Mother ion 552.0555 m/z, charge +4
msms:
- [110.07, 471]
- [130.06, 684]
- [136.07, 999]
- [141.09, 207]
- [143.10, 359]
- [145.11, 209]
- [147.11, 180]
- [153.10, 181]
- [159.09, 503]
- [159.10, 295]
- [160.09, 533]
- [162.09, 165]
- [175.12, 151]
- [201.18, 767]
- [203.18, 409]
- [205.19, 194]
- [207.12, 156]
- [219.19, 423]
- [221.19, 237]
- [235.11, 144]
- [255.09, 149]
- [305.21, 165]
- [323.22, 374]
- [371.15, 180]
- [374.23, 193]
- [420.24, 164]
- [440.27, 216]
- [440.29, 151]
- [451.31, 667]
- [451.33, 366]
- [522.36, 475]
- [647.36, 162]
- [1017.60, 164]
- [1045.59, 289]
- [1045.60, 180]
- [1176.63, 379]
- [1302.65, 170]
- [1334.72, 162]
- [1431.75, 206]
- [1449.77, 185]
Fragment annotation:
522.36,y2
647.36,b3
1045.60,b6
1176.63,b7
1431.75,b9-H2O
1017.60,a6
136.07,immonium Y
Match: (itraq8)-LNDRIEMWSYAAK(itraq8) [0.90]
Mass error: +2.5 ppm; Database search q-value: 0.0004; Taxon: Mus musculus; Observed mass: 2204.193 Da; Order taken from the database: L1-D3, R4-E6, W8-A11, A12-K13

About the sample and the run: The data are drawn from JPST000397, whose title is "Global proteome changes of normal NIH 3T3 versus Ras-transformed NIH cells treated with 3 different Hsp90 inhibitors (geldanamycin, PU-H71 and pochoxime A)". Sampled organism(s): Mus musculus. Conditions of this sample: material: cultured fibroblast cells; time: 24 h treatment; medium: DMEM with 10% fetal bovine serum; mixed in run: normal NIH-3T3 and Ras-transformed NIH-3T3 cells treated with vehicle (DMSO), geldanamycin, PU-H71 or pochoxime A. The enzyme used for digestion was trypsin. MS used: TripleTOF 5600.